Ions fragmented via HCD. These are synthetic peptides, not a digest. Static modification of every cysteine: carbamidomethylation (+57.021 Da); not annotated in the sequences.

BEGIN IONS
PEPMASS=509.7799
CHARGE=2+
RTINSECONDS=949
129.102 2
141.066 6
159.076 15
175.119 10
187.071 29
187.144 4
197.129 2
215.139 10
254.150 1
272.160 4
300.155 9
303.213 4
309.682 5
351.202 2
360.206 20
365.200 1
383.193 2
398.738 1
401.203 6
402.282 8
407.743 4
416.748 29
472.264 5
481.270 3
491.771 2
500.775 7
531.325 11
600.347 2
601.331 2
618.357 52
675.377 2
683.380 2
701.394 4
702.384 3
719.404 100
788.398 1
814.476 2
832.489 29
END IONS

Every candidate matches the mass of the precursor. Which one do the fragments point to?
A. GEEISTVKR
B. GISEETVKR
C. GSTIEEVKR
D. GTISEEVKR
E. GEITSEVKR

E
Matched b and y ions by option: 7 for A, 4 for B, 5 for C, 7 for D and 14 for E.

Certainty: 99%
Peak assignments: a(2)+ (159.08) | y(1)+ (175.12) | b(2)+ (187.07) | int IT-CO (187.14) | int IT-H2O (197.13) | int IT (215.14) | a(3)+ (272.16) | b(3)+ (300.16) | y(2)+ (303.21) | y(5)++ (309.68) | y(6)-H2O++ (351.20) | y(6)++ (360.21) | b(4)-H2O+ (383.19) | b(4)+ (401.20) | y(3)+ (402.28) | y(7)-H2O++ (407.74) | y(7)++ (416.75) | y(8)-H2O++ (472.26) | y(8)++ (481.27) | p-H2O++ (500.78) | y(4)+ (531.33) | y(5)-H2O+ (600.35) | y(5)-NH3+ (601.33) | y(5)+ (618.36) | y(6)-H2O+ (701.39) | y(6)-NH3+ (702.38) | y(6)+ (719.40) | y(7)-H2O+ (814.48) | y(7)+ (832.49)